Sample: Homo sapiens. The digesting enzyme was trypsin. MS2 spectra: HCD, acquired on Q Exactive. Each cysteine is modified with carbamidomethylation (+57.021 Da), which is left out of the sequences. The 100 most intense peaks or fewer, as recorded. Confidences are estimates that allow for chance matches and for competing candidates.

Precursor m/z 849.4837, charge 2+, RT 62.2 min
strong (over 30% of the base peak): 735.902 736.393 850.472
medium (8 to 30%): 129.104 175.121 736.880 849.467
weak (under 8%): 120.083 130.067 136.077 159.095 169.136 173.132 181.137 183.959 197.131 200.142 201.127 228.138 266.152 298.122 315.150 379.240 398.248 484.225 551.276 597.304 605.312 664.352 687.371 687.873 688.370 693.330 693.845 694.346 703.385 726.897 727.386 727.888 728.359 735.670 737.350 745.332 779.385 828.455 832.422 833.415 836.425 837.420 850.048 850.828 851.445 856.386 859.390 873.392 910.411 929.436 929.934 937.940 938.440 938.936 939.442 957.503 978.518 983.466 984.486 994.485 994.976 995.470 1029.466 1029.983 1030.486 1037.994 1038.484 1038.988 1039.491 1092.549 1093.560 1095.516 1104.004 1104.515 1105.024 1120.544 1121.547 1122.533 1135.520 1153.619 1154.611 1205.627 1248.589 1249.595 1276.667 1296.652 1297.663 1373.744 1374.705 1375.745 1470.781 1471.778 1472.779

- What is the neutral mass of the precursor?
  1696.953 Da, i.e. (m/z − 1.00728) × 2.

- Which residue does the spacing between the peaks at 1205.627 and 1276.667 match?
  The residue matching the gap of 71.040 is alanine (A), residue mass 71.037.

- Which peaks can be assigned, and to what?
  120.083 is F immonium | 175.121 is y1 | 266.152 is internal PPA | 379.240 is internal PPAI | 687.371 is y12 2+ | 687.873 is y12 2+ isotope | 688.370 is y12 2+ 2nd isotope | 703.385 is y6 | 726.897 is y13-H2O 2+ | 727.386 is y13-NH3 2+ | 727.888 is y13-NH3 2+ isotope | 735.902 is y13 2+ | 832.422 is y7-H2O | 833.415 is y7-NH3 | 978.518 is y8 | 1092.549 is y9 | 1093.560 is y9 isotope | 1205.627 is y10 | 1276.667 is y11 | 1373.744 is y12 | 1470.781 is y13 | 1471.778 is y13 isotope | 1472.779 is y13 2nd isotope

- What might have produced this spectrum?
  KVPPAINQFTQALDR (confidence 99%)

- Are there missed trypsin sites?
  missed=1; after K1.

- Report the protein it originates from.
  Large ribosomal subunit protein eL8 (RPL7A, P62424), residues 75 to 89.